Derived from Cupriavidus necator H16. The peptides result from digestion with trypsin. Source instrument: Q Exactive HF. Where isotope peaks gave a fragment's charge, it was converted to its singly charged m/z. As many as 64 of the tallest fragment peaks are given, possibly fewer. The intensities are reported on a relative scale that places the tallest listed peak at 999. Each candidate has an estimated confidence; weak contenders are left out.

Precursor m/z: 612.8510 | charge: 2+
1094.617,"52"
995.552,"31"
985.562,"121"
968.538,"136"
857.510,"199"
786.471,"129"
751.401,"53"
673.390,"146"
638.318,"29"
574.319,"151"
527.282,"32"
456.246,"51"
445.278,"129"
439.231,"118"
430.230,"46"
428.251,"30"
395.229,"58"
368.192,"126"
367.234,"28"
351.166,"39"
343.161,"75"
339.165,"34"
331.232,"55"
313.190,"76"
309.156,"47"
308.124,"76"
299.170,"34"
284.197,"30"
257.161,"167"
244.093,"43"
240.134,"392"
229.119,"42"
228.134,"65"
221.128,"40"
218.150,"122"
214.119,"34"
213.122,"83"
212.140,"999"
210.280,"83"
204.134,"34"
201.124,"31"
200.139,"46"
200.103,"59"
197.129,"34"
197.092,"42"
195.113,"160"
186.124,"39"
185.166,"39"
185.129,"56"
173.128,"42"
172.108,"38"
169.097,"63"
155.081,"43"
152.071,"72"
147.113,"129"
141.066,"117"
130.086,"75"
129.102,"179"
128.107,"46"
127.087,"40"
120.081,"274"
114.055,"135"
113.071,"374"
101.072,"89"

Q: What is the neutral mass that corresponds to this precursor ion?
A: The m/z less the proton mass (1.00728), all multiplied by 2, is 1223.687 Da.

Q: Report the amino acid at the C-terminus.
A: Lysine, K.

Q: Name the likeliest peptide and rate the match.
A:
1) (+26)-NVQALVENLAK | probable

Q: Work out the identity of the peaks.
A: imm(Q) 101.072; a1 113.071; y1-18 129.102; y1-17 130.086; b1 141.066; y1 147.113; QA-28 internal 172.108; AL internal 185.129; QA internal 200.103; y2-18 200.139; y2-17 201.124; a2 212.140; y2 218.150; VQ internal 228.134; VE internal 229.119; b2 240.134; EN internal 244.093; ALV internal 284.197; VQA internal 299.170; QAL internal 313.190; y3 331.232; VEN internal 343.161; b3-17 351.166; b3 368.192; y4-17 428.251; b4 439.231; y4 445.278; LVEN internal 456.246; y5 574.319; y6 673.390; y7 786.471; y8 857.510; y9-17 968.538; y9 985.562

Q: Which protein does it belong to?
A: Phasin (phaP1, Q0KBV4), residues 111 to 121.

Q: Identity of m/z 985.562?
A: Ion: y9. m/z: 985.562. Corresponds to the last 9 residues (QALVENLAK), charge 1+.